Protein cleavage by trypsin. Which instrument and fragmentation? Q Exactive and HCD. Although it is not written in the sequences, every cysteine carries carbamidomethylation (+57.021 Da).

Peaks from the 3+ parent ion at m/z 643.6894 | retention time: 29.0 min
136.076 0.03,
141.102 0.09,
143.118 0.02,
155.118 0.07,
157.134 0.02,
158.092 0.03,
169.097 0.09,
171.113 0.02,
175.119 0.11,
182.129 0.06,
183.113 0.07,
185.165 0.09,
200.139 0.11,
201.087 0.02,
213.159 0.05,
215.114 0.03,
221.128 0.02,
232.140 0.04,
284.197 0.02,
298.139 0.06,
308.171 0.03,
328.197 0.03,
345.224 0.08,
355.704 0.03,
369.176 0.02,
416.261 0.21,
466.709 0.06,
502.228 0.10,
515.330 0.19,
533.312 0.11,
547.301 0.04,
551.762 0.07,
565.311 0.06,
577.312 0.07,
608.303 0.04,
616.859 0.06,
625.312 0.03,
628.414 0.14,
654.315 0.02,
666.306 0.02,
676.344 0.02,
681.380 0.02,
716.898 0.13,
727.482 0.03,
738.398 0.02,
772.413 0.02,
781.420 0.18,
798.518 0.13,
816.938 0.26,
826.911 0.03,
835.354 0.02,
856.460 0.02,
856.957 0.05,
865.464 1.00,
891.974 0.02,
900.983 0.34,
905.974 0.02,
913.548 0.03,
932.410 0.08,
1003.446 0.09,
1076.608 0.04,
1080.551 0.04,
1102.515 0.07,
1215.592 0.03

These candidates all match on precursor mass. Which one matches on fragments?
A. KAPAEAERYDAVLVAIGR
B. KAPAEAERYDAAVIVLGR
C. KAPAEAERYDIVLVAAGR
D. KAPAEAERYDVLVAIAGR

Which one? A, KAPAEAERYDAVLVAIGR. Matched b and y ions: 18 for A, 15 for B, 13 for C and 14 for D.

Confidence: 0.99
Identified fragments: Y immonium 136.08 | internal AP-28 141.10 | internal AV-28 143.12 | y1-17 158.09 | internal AP 169.10 | internal AV 171.11 | y1 175.12 | b2-18 182.13 | b2-17 183.11 | internal VL-28 185.17 | b2 200.14 | internal AE 201.09 | internal VL 213.16 | y2-17 215.11 | y2 232.14 | internal AVL 284.20 | internal PAE 298.14 | y3-17 328.20 | y3 345.22 | internal APAE 369.18 | y4 416.26 | y5 515.33 | y16^3 577.31 | y11^2 616.86 | y6 628.41 | y12^2 681.38 | y13^2 716.90 | y7 727.48 | y14-18^2 772.41 | y14^2 781.42 | y8 798.52 | y15^2 816.94 | y16-18^2 856.46 | y16-17^2 856.96 | y16^2 865.46 | y17-18^2 891.97 | y17^2 900.98 | y9 913.55 | y10 1076.61